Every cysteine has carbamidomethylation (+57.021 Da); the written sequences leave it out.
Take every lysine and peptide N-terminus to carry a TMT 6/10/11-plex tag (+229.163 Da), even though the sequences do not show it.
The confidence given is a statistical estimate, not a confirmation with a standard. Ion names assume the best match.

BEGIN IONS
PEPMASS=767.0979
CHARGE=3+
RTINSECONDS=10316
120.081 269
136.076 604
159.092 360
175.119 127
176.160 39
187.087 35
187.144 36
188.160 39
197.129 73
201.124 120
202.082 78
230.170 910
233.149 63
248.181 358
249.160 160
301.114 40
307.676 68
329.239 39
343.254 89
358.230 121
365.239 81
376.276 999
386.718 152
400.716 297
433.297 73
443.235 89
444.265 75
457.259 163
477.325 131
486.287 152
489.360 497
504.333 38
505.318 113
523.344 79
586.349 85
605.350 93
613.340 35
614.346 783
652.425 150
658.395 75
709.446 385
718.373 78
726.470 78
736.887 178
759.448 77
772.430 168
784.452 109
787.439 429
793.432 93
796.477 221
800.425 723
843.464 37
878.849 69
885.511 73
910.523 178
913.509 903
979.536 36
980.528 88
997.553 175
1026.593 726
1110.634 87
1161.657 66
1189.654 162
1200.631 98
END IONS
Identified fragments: y1 +K (376.276), y2 +L (489.360), y3 +Y (652.425), y4 +G (709.446), y5 +S (796.477), y6 +N (910.523), y7 +S (997.553), y8 +L (1110.634), b1 +Q (358.230), b2 +Q (486.287), b3 +Q (614.346), b4 +W (800.425), b5 +L (913.509), b6 +L (1026.593), b7 +Y (1189.654), y7-H2O (979.536), y7-NH3 (980.528), a3 (586.349), a4 (772.430), a5 (885.511), a7 (1161.657), internal-LS (201.124), internal-SN (202.082), Imm-Y (136.076), Imm-W (159.092), whole tag (230.170)
Best hit: QQQWLLYLSNSGYLK
Conf.: 0.99
Calculated mass: 2298.2778 Da
Share of listed intensity explained: 68%
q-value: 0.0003
Source protein: Nuclear pore complex protein Nup205 (NUP205, Q92621)
Species: Homo sapiens

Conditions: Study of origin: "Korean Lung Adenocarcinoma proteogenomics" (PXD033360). Organism: Homo sapiens. Conditions of this sample: material: lung tissue; clinical group: never-smoker lung adenocarcinoma without EGFR or ALK alteration; extract: tryptic peptides, high-pH reversed-phase fraction, global proteome; fraction: 23. Digest: trypsin. Measured on Q Exactive (HCD).